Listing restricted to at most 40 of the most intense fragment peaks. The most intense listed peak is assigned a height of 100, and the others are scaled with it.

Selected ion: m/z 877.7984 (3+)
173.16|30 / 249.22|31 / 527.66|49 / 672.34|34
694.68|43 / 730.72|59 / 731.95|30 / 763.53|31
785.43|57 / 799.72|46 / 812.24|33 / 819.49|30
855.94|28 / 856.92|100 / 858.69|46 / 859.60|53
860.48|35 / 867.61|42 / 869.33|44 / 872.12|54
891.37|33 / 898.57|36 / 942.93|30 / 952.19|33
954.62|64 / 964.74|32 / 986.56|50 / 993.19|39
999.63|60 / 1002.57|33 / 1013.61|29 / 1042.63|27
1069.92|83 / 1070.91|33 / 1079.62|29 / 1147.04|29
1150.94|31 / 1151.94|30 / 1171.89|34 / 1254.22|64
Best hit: EVATKTNDVAGDGTTTATLLAQ(+0.98)AIIR 85%
PTMs: deamidation on Q22
Cleavages seen: 6 of 25
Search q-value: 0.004
From protein: Chaperonin GroEL (groEL, B8I5W0)
Protein positions: 75-100
Species: Ruminiclostridium cellulolyticum
Interpreted peaks: 672.34 (y6), 730.72 (b15++), 785.43 (y7), 859.60 (b8), 860.48 (b8 13C), 867.61 (b18++), 872.12 (p-H2O+++), 898.57 (y8), 999.63 (y9), 1171.89 (y11)

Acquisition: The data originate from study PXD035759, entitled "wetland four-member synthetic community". Sample conditions: organism: Ruminiclostridium cellulolyticum + Desulfovibrio vulgaris + Methanospirillum hungatei + Methanosaeta concilii; strain: H10 + Hildenborough + JF-1 + GP6; material: cells (quad-culture cell pellet); medium: modified VM medium with 10 g/L cellulose. Cleaved with trypsin. Run on LTQ Orbitrap Elite, fragmented with HCD. Fragment m/z values are accurate only to about 0.5.